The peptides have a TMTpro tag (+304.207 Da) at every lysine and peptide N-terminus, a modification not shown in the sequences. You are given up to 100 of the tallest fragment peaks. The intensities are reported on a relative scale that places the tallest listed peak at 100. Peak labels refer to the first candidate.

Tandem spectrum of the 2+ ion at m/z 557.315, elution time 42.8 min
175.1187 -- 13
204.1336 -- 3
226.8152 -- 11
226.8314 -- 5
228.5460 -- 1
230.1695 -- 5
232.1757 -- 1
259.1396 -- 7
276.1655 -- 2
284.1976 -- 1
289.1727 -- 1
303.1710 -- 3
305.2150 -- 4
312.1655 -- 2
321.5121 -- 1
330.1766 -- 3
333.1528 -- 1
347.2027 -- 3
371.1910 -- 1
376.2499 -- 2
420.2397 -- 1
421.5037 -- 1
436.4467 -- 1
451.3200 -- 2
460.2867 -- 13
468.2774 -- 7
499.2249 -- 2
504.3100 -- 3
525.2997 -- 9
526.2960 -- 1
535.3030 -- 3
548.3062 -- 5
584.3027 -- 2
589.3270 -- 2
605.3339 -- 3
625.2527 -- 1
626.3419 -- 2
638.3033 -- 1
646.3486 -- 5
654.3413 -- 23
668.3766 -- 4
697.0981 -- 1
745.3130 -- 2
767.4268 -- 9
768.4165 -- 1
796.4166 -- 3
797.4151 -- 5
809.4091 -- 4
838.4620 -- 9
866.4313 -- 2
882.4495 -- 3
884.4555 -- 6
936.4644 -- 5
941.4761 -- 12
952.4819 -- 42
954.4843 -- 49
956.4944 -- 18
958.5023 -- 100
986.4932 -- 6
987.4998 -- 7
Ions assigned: 175.1187 y1 +R, 276.1655 y2 +T, 347.2027 y3 +A, 460.2867 y4 +I, 589.3270 y5 +E, 646.3486 y6 +G, 468.2774 b1 +Y, 525.2997 b2 +G, 654.3413 b3 +E, 767.4268 b4 +I, 838.4620 b5 +A, 259.1396 y2-NH3, 330.1766 y3-NH3, 626.3419 a3, 548.3062 precursor-H2O²⁺, 371.1910 GEIA internal, 305.2150 intact tag
Sequence: YGEIATR - confident
PTMs: only the fixed ones | Formula: C43[13C]7H81N11[15N]2O15 | Theoretical neutral mass: 1112.6151 Da

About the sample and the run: Cleavage enzyme: trypsin. The mass spectrometer was Orbitrap Fusion Lumos.